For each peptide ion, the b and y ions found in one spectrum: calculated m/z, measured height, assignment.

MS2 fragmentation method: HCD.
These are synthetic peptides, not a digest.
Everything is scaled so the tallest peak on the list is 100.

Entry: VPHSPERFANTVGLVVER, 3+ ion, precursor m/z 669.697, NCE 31
175.119  9 "y1" | 197.128  10 "b2" | 334.187  10 "b3" | 403.230  3 "y3" | 421.219  5 "b4" | 502.298  4 "y4" | 615.382  2 "y5" | 618.810  6 "b11^2" |
647.315  1 "b6" | 668.344  3 "b12^2" | 672.404  26 "y6" | 680.888  4 "y12^2" | 696.855  1 "b13^2" | 745.410  1 "y13^2" | 753.397  3 "b14^2" | 771.472  8 "y7" |
793.936  91 "y14^2" | 802.931  2 "b15^2" | 837.452  100 "y15^2" | 872.520  3 "y8" | 905.982  60 "y16^2" | 954.508  8 "y17^2" | 986.563  1 "y9"

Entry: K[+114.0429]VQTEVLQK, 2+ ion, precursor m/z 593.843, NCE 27
147.113  28 "y1" | 275.171  14 "y2" | 342.214  39 "b2" | 388.255  20 "y3" | 470.272  22 "b3" | 487.324  11 "y4" | 616.366  12 "y5" | 700.362  15 "b5" |
717.414  36 "y6" | 799.431  19 "b6" | 845.473  100 "y7" | 912.515  20 "b7" | 944.541  22 "y8" | 1040.573  18 "b8"

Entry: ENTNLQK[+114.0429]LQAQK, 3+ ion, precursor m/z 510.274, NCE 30
147.113  48 "y1" | 237.637  2 "y4^2" | 244.093  12 "b2" | 275.171  26 "y2" | 294.179  6 "y5^2" | 345.140  3 "b3" | 346.208  78 "y3" | 415.248  41 "y6^2" |
459.183  7 "b4" | 474.267  95 "y4" | 479.277  11 "y7^2" | 535.819  21 "y8^2" | 572.267  8 "b5" | 587.351  100 "y5" | 592.841  8 "y9^2" | 643.365  11 "y10^2" |
700.386  4 "y11^2" | 829.489  31 "y6" | 957.548  11 "y7" | 1070.632  4 "y8"

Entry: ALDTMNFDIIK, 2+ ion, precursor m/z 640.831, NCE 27
147.113  14 "y1" | 185.128  51 "b2" | 260.197  11 "y2" | 300.155  23 "b3" | 373.281  5 "y3" | 401.203  10 "b4" | 440.733  2 "y7^2" | 488.308  8 "y4" |
491.257  2 "y8^2" | 532.244  2 "b5" | 605.313  2 "y10^2" | 635.376  9 "y5" | 749.419  34 "y6" | 880.460  30 "y7" | 981.507  35 "y8" | 1096.534  100 "y9" |
1209.618  2 "y10"

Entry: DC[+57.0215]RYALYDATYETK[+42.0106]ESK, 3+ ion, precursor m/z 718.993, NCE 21
147.113  8 "y1" | 234.145  19 "y2" | 363.187  8 "y3" | 463.727  35 "y7^2" | 471.711  7 "b7^2" | 514.251  15 "y8^2" | 529.224  56 "b8^2" | 533.293  19 "y4" |
549.769  6 "y9^2" | 564.743  60 "b9^2" | 615.266  52 "b10^2" | 634.341  52 "y5" | 666.266  6 "b5" | 688.814  20 "y11^2" | 696.798  6 "b11^2" | 745.357  8 "y12^2" |
761.319  20 "b12^2" | 763.383  89 "y6" | 779.350  45 "b6" | 926.447  100 "y7" | 942.414  21 "b7" | 1027.494  52 "y8" | 1057.441  20 "b8" | 1098.531  20 "y9" |
1128.478  26 "b9" | 1213.558  22 "y10" | 1229.526  32 "b10"

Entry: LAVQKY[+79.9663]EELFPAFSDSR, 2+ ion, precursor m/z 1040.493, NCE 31
175.119  5 "y1" | 185.128  12 "b2" | 262.151  33 "y2" | 284.197  7 "b3" | 377.178  2 "y3" | 412.255  5 "b4" | 464.210  9 "y4" | 540.350  1 "b5" |
611.278  8 "y5" | 682.315  6 "y6" | 779.368  100 "y7" | 783.380  9 "b6" | 834.869  14 "y13^2" | 898.898  1 "y14^2" | 912.423  5 "b7" | 926.437  40 "y8" |
948.432  10 "y15^2" | 983.951  6 "y16^2" | 1039.521  18 "y9" | 1154.549  8 "b9" | 1168.563  15 "y10" | 1297.606  18 "y11" | 1301.618  14 "b10" | 1469.708  2 "b12" |
1540.636  21 "y12" | 1668.731  7 "y13"

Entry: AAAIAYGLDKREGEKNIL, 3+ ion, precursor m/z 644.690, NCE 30
132.102  19 "y1" | 143.081  30 "b2" | 214.119  52 "b3" | 245.186  2 "y2" | 327.203  17 "b4" | 398.240  8 "b5" | 487.324  3 "y4" | 543.817  13 "y9^2" |
601.330  6 "y10^2" | 657.872  3 "y11^2" | 686.383  28 "y12^2" | 767.915  48 "y13^2" | 787.420  7 "b15^2" | 803.433  100 "y14^2" | 844.442  4 "b16^2" | 859.975  28 "y15^2" |
895.494  27 "y16^2" | 931.013  3 "y17^2" | 1086.627  4 "y9"

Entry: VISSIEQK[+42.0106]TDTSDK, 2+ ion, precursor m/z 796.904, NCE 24
147.113  2 "y1" | 213.160  50 "b2" | 262.140  6 "y2" | 300.192  16 "b3" | 349.172  14 "y3" | 387.224  11 "b4" | 450.219  13 "y4" | 500.308  9 "b5" |
547.254  6 "y9^2" | 565.246  14 "y5" | 603.796  11 "y10^2" | 629.350  8 "b6" | 647.312  7 "y11^2" | 666.294  35 "y6" | 690.828  62 "y12^2" | 747.370  11 "y13^2" |
757.409  6 "b7" | 836.400  28 "y7" | 927.515  8 "b8" | 964.458  37 "y8" | 1028.562  4 "b9" | 1093.501  100 "y9" | 1143.589  4 "b10" | 1206.585  24 "y10" |
1244.637  5 "b11" | 1293.617  29 "y11" | 1380.649  100 "y12"

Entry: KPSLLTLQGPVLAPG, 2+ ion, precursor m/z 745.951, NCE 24
173.092  100 "y2" | 226.155  2 "b2" | 244.129  17 "y3" | 357.213  1 "y4" | 426.271  1 "b4" | 518.313  1 "b10^2" | 539.355  4 "b5" | 567.848  9 "b11^2" |
624.390  13 "b12^2" | 640.403  2 "b6" | 659.908  23 "b13^2" | 753.487  4 "b7" | 881.545  4 "b8" | 938.567  3 "b9" | 1134.688  8 "b11" | 1247.772  11 "b12" |
1318.809  48 "b13"

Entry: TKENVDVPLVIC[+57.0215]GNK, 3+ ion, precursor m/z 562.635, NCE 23
261.156  6 "y2" | 296.150  3 "y5^2" | 344.169  12 "b6^2" | 393.703  12 "b7^2" | 442.230  21 "b8^2" | 450.752  100 "y8^2" | 478.208  18 "y4" | 498.772  3 "b9^2" |
548.306  3 "b10^2" | 591.292  35 "y5" | 687.331  41 "b6" | 690.360  38 "y6" | 786.399  65 "b7" | 803.444  18 "y7" | 900.497  47 "y8" | 996.536  21 "b9" |
1095.604  3 "b10"

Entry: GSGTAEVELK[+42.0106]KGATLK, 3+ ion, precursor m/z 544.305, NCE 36
145.061  45 "b2" | 147.113  51 "y1" | 202.082  2 "b3" | 260.197  21 "y2" | 303.130  7 "b4" | 309.203  6 "y6^2" | 361.245  15 "y3" | 394.255  12 "y7^2" |
432.282  6 "y4" | 450.797  36 "y8^2" | 489.303  64 "y5" | 515.319  38 "y9^2" | 564.853  86 "y10^2" | 617.398  71 "y6" | 629.374  76 "y11^2" | 664.893  100 "y12^2" |
715.417  20 "y13^2" | 743.927  52 "y14^2" | 787.504  63 "y7" | 900.588  57 "y8" | 1029.630  75 "y9" | 1128.699  32 "y10" | 1257.741  9 "y11"